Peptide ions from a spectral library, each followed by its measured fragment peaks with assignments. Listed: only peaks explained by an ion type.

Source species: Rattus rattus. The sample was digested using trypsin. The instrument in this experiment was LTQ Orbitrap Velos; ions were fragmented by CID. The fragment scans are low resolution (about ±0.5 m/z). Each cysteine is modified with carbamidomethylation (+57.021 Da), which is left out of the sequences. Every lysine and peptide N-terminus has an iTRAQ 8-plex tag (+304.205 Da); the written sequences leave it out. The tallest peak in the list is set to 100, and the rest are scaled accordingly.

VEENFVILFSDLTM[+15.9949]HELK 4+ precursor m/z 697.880
404.28; 4 "b1"
451.37; 32 "y1"
452.38; 5 "y1 M+1"
462.33; 22 "b5^2"
489.37; 6 "y5^2"
511.93; 23 "b6^2"
533.41; 2 "b2"
539.98; 13 "y6^2"
564.39; 11 "y2"
565.41; 5 "y2 M+1"
568.46; 38 "b7^2"
590.02; 8 "y12^3"
625.10; 20 "b8^2"
654.05; 21 "y8^2"
742.37; 12 "b10^2"
762.11; 9 "y10-18^2"
771.17; 100 "y10^2"
776.46; 13 "b4"
777.57; 4 "b4 M+1"
827.75; 41 "y11^2"
830.53; 4 "y4"
831.49; 3 "y4 M+1"
884.29; 40 "y12^2"
923.53; 23 "b5"
924.53; 10 "b5 M+1"
933.76; 7 "y13^2"
1022.61; 35 "b6"
1023.56; 16 "b6 M+1"
1113.37; 10 "b16^2"
1135.68; 20 "b7"
1136.66; 9 "b7 M+1"
1248.69; 3 "b8"
Probability: 0.99

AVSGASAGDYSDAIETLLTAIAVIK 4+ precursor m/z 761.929
376.28; 22 "b1"
377.31; 6 "b1 M+1"
451.43; 39 "y1"
475.33; 25 "b2"
562.47; 8 "b3"
564.38; 52 "y2"
565.35; 9 "y2 M+1"
619.33; 14 "b4"
663.53; 36 "y3"
664.58; 8 "y3 M+1"
690.49; 25 "b5"
691.56; 11 "b5 M+1"
693.60; 8 "b12^2"
734.53; 18 "y4"
735.59; 8 "y4 M+1"
777.56; 19 "b6"
795.19; 10 "y12^2"
847.73; 14 "y5"
887.96; 12 "y14^2"
931.92; 40 "y15^2"
948.14; 7 "b17-18^2"
1013.33; 23 "y16^2"
1019.92; 7 "y7"
1020.66; 14 "b9"
1021.68; 6 "b9 M+1"
1070.61; 17 "y17^2"
1099.36; 100 "y18^2"
1178.37; 6 "y20^2"
Probability: 0.99

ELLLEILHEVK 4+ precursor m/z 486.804
330.90; 14 "b3^2"
387.40; 16 "b4^2"
408.75; 14 "y4^2"
429.14; 29 "y8^3"
434.34; 25 "b1 or y1-17"
451.40; 77 "y1"
452.34; 17 "y1 M+1"
508.43; 12 "b6^2"
521.97; 34 "y6^2"
547.34; 59 "b2"
548.32; 12 "b2 M+1"
550.38; 4 "y2"
586.50; 100 "y7^2"
643.07; 89 "y8^2"
660.45; 66 "b3"
679.46; 7 "y3"
698.09; 29 "b9^2"
773.55; 6 "b4"
774.58; 2 "b4 M+1"
902.58; 8 "b5"
903.56; 3 "b5 M+1"
Probability: 0.99